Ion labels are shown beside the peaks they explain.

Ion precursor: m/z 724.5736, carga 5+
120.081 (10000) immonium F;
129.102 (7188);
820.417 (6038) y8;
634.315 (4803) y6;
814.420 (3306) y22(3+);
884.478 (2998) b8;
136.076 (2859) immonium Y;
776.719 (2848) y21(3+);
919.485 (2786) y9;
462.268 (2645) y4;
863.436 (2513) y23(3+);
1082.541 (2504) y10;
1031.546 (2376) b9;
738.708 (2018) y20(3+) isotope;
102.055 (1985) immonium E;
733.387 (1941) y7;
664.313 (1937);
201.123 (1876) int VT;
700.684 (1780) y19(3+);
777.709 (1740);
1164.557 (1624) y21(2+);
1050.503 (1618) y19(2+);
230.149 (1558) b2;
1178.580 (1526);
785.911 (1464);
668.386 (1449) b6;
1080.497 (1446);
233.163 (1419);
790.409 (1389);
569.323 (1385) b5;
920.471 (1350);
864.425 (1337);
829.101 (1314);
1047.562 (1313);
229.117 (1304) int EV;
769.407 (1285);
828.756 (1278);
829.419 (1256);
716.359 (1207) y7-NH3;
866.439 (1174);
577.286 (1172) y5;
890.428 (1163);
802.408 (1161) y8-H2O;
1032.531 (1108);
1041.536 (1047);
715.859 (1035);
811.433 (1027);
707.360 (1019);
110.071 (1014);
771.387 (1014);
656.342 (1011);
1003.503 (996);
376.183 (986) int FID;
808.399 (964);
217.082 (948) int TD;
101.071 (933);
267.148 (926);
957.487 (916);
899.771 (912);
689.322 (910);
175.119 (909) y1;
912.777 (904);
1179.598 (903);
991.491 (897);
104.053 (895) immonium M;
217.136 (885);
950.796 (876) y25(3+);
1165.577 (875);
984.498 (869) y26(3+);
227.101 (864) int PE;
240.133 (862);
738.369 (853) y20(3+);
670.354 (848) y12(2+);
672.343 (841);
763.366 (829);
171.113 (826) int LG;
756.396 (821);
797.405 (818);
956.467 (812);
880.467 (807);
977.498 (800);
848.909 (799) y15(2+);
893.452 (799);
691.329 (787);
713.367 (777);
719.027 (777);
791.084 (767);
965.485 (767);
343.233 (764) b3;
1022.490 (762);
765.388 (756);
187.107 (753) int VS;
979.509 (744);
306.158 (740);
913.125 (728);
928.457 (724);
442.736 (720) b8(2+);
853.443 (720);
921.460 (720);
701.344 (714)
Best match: TKLPEVTDFFIDLGMSKEEVEKYVSVGDSVTR
Match confidence: 99%
Mods: none | Chemical formula: C161H256N38O54S | Calculated mass: 3617.8175 Da | Matched intensity: 54% | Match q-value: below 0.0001 | From protein: Peptidase M42 family protein (Amuc_0867, B2UQG5) | Protein positions: 124-155 | Measured neutral mass: 3617.832 Da

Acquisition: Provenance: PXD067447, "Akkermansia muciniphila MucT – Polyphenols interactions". This one is from Akkermansia muciniphila ATCC BAA-835. Experimental condition: strain: MucT (ATCC BAA-835); material: cells; medium: basal medium; treatment: vehicle control; time: 21 h. The proteins underwent trypsin digestion. Instrument and fragmentation method: Orbitrap Exploris 480, HCD.